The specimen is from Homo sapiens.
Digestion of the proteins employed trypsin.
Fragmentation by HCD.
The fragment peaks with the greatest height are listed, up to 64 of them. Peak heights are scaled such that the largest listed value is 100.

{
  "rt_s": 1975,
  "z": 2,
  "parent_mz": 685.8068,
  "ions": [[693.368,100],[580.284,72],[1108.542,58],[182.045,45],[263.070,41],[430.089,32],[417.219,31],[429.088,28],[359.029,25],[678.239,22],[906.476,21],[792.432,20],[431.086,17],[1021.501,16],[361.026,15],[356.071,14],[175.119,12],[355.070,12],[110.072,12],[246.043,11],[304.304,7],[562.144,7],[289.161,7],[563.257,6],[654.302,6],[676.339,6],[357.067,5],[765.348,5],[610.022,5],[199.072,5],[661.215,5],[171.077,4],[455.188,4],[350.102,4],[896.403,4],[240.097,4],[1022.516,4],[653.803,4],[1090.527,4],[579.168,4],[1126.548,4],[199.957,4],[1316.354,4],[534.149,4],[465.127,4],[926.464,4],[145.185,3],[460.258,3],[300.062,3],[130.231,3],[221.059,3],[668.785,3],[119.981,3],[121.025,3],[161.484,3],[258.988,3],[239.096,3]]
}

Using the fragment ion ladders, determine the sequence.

Precursor m/z 685.8068, charge 2+, neutral mass 1369.599 Da.

y series, C-terminal end first, starting from the mass of water plus a proton (19.018):
y1 175.119: +156.101 = R
y2 289.161: +114.042 = N
y3 417.219: +128.058 = Q
y4 580.284: +163.065 = Y
y5 693.368: +113.084 = L/I
y6 792.432: +99.064 = V
y7 906.476: +114.044 = N
y8 1021.501: +115.025 = D
y9 1108.542: +87.041 = S
The whole peptide (MH+) lies 262.06 above the last y ion, matching possibly D + M(+15.99), or M + M (order not shown)

b ladder, starting at 1.007 for a proton, read from the N-terminus:
b2 263.070: +262.063 = possibly D + M(+15.99), or M + M (order not shown)
b3 350.102: +87.032 = S
b4 465.127: +115.025 = D
b5 579.168: +114.041 = N
b6 678.239: +99.071 = V

What the steps support is [262.063]SDNVLYQNR; they leave the rest open. Mass does not tell L from I, so L stands for either.

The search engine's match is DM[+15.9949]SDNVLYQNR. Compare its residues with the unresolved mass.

The gap of 262.063 is DM[+15.9949], calculated 262.062.
Peptide mass: 1369.593 Da (calculated).

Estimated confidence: confident, 99%
Peak labels: 175.12 -> y1 | 199.07 -> b2-CH4SO | 263.07 -> b2 | 289.16 -> y2 | 350.10 -> b3 | 417.22 -> y3 | 465.13 -> b4 | 562.14 -> b5-NH3 | 563.26 -> y4-NH3 | 579.17 -> b5 | 580.28 -> y4 | 653.80 -> precursor-CH4SO(2+) | 661.22 -> b6-NH3 | 676.34 -> y5-NH3 | 678.24 -> b6 | 693.37 -> y5 | 792.43 -> y6 | 906.48 -> y7 | 1021.50 -> y8 | 1090.53 -> y9-H2O | 1108.54 -> y9